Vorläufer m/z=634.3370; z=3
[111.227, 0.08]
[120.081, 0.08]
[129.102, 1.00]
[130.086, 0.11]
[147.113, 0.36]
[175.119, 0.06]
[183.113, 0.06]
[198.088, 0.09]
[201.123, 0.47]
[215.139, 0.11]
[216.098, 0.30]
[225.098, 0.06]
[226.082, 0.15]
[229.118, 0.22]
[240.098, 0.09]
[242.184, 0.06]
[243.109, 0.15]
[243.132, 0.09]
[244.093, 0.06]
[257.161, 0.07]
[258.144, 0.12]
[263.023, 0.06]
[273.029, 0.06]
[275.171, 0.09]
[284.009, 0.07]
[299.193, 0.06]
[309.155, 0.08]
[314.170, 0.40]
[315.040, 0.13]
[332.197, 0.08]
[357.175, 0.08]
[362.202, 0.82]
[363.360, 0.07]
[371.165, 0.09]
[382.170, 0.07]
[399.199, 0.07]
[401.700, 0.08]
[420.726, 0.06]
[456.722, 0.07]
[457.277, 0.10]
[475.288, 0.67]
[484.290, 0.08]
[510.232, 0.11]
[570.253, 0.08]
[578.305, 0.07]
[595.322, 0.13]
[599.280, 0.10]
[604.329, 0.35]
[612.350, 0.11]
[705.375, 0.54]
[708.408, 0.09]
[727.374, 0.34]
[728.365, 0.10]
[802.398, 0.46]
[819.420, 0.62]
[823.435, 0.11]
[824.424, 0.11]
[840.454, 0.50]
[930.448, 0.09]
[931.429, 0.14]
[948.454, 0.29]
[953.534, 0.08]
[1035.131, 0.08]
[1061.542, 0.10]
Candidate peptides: {"IKNQQLDLENTELSQK": 0.99}
Modifications: none
Elemental formula: C80H137N23O30
Error: -0.5 ppm
Share of listed intensity explained: 78%
Source protein: Ninein (NIN, Q8N4C6)
Species: Homo sapiens
Precursor neutral mass: 1899.989 Da
Fragment ions: 147.113 y1; 275.171 y2; 362.202 y3; 475.288 y4; 604.329 y5; 705.375 y6; 819.420 y7; 948.454 y8; 1061.542 y9; 242.184 b2; 484.290 b4; 612.350 b5; 840.454 b7; 420.726 b7++; 953.534 b8; 129.102 y1-H2O; 130.086 y1-NH3; 257.161 y2-H2O; 258.144 y2-NH3; 457.277 y4-H2O; 802.398 y7-NH3; 401.700 y7-NH3++; 930.448 y8-H2O; 931.429 y8-NH3; 595.322 b5-NH3; 708.408 b6-NH3; 823.435 b7-NH3; 183.113 internal LS-H2O; 198.088 internal NT-H2O; 201.123 internal LS; 215.139 internal LE-CO; 216.098 internal NT; 226.082 internal EN-H2O; 229.118 internal LD; 243.109 internal NQ; 243.132 internal LE; 244.093 internal EN; 357.175 internal QLD; 371.165 internal NQQ

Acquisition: The sample was sourced from Homo sapiens. Protease used: trypsin. Precursors were fragmented using HCD.